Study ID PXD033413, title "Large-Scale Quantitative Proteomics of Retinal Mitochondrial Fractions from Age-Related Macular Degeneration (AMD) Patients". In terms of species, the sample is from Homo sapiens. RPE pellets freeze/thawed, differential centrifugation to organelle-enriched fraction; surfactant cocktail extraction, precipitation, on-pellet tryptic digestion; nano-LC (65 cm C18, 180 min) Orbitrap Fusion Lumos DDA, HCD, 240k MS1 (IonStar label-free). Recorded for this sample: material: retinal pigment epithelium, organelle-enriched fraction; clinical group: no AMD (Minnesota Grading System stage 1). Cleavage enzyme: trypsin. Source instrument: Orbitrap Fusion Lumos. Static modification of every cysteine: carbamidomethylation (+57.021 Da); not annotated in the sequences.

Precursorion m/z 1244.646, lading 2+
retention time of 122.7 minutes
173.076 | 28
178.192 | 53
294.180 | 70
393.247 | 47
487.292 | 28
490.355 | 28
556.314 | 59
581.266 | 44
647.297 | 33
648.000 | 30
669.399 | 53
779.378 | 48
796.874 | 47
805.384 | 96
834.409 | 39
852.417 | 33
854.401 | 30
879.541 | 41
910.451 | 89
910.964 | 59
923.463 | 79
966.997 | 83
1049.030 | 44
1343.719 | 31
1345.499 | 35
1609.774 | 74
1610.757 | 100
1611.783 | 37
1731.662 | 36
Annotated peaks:
mz,ion
294.180,y2 +FK
393.247,y3 +V
556.314,y4 +Y
669.399,y5 +L
879.541,y7 +PI
581.266,b6
852.417,b9 +ASI
923.463,b10 +A
1609.774,b16
805.384,b16^2+
910.451,b18^2+ +PI
966.997,b19^2+ +L
834.409,b9-H2O
487.292,internal PILY
Best candidate: TGLGHDASIAHTETFAPILYVFK
ID confidence: probable
Monoisotopic mass: 2487.2798 Da
Share of listed intensity explained: 57%
Cleavages seen: 8 of 22
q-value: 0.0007
Source protein: Alpha-aminoadipic semialdehyde dehydrogenase (ALDH7A1, P49419)
Position in protein: 415-437
Species: Homo sapiens
Observed mass: 2487.277 Da
Termini: one end was not made by the enzyme
Order not shown by the fragments: T1-D6, A7-I9, H11-A16, P17-I18, F22-K23